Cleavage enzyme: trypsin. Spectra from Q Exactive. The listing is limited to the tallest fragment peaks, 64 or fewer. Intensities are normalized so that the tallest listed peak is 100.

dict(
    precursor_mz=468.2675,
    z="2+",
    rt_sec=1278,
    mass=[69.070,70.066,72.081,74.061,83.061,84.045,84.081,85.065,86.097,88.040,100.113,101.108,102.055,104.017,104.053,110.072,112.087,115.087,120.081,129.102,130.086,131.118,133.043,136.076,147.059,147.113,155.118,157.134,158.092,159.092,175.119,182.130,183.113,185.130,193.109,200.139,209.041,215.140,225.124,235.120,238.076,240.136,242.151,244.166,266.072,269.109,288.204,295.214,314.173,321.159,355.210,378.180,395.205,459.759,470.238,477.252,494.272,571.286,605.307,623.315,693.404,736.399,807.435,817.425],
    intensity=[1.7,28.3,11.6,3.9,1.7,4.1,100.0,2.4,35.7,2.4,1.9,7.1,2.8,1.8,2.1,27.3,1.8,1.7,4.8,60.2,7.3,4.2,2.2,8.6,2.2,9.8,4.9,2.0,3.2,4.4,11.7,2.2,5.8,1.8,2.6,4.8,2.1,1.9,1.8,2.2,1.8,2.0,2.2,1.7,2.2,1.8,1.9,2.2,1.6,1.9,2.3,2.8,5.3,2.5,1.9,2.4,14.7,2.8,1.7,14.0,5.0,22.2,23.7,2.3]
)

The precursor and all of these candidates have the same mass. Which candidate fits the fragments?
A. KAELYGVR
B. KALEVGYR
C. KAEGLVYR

KALEVGYR, candidate B. Counting the matched b and y ions gives 5 for A, 7 for B and 4 for C.

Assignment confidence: 99%
Interpreted peaks: 175.12 [y1], 395.21 [y3], 494.27 [y4], 623.32 [y5], 736.40 [y6], 807.44 [y7], 200.14 [b2], 158.09 [y1-NH3], 321.16 [y2-NH3], 378.18 [y3-NH3], 605.31 [y5-H2O], 182.13 [b2-H2O], 183.11 [b2-NH3], 295.21 [b3-H2O], 101.11 [a1], 459.76 [parent-NH3++], 314.17 [internal ALE], 72.08 [imm(V)], 84.05 [imm(E-H2O)], 84.08 [imm(K-NH3)], 86.10 [imm(L/I)], 102.06 [imm(E)], 112.09 [imm(R-NH3)], 136.08 [imm(Y)]